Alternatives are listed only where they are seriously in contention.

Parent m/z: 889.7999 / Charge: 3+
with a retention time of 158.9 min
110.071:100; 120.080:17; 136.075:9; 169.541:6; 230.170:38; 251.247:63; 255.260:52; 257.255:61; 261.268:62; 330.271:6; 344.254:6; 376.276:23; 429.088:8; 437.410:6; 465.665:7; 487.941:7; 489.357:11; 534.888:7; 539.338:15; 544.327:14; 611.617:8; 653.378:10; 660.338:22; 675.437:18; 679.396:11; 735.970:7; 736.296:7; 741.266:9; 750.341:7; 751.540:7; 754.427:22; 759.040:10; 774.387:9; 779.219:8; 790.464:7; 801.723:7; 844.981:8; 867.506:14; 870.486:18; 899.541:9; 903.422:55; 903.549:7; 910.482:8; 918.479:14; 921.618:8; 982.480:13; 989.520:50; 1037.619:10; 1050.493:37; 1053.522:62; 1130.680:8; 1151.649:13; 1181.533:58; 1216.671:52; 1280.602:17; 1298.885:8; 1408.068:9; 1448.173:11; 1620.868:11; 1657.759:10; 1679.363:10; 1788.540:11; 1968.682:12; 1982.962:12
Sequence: (tmt)-SDLDNEFMVVHNGIITNYK(tmt)
Estimated confidence: secure
Chemical formula: C113[13C]8H189N27[15N]2O36S
Explained intensity: 43%
Bond coverage: 13 of 18
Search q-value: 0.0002
Species: Mytilus galloprovincialis
Fragment matches:
110.071:100 imm. H; 120.080:17 imm. F; 136.075:9 imm. Y; 169.541:6 ?; 230.170:38 intact tag; 251.247:63 ?; 255.260:52 ?; 257.255:61 ?; 261.268:62 ?; 330.271:6 ?; 344.254:6 ?; 376.276:23 y1; 429.088:8 ?; 437.410:6 ?; 465.665:7 ?; 487.941:7 ?; 489.357:11 ?; 534.888:7 ?; 539.338:15 y2; 544.327:14 ?; 611.617:8 ?; 653.378:10 y3; 660.338:22 b4; 675.437:18 ?; 679.396:11 ?; 735.970:7 ?; 736.296:7 ?; 741.266:9 ?; 750.341:7 ?; 751.540:7 ?; 754.427:22 y4; 759.040:10 ?; 774.387:9 b5; 779.219:8 ?; 790.464:7 ?; 801.723:7 ?; 844.981:8 ?; 867.506:14 y5; 870.486:18 ?; 899.541:9 ?; 903.422:55 b6; 903.549:7 ?; 910.482:8 ?; 918.479:14 ?; 921.618:8 ?; 982.480:13 ?; 989.520:50 ?; 1037.619:10 y7; 1050.493:37 b7; 1053.522:62 y16-17(2+); 1130.680:8 ?; 1151.649:13 y8; 1181.533:58 b8; 1216.671:52 ?; 1280.602:17 b9; 1298.885:8 ?; 1408.068:9 ?; 1448.173:11 ?; 1620.868:11 ?; 1657.759:10 ?; 1679.363:10 ?; 1788.540:11 ?; 1968.682:12 ?; 1982.962:12 ?

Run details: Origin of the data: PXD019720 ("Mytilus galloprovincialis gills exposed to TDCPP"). Source organism: Mytilus galloprovincialis. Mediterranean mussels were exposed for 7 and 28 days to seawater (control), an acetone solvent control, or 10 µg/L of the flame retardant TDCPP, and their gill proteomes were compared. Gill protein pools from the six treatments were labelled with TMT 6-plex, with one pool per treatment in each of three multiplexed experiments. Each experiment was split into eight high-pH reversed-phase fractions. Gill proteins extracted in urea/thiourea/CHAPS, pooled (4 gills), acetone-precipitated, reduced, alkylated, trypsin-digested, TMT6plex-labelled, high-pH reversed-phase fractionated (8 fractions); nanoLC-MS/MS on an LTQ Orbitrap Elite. Sample conditions: run type: fraction series; material: gills; mixed conditions: control, solvent control (acetone) and TDCPP 10 µg/L at 7 and 28 days; extract: high pH reversed-phase peptide fraction; fraction: fraction 6. The digesting enzyme was trypsin. Acquired on LTQ Orbitrap Elite.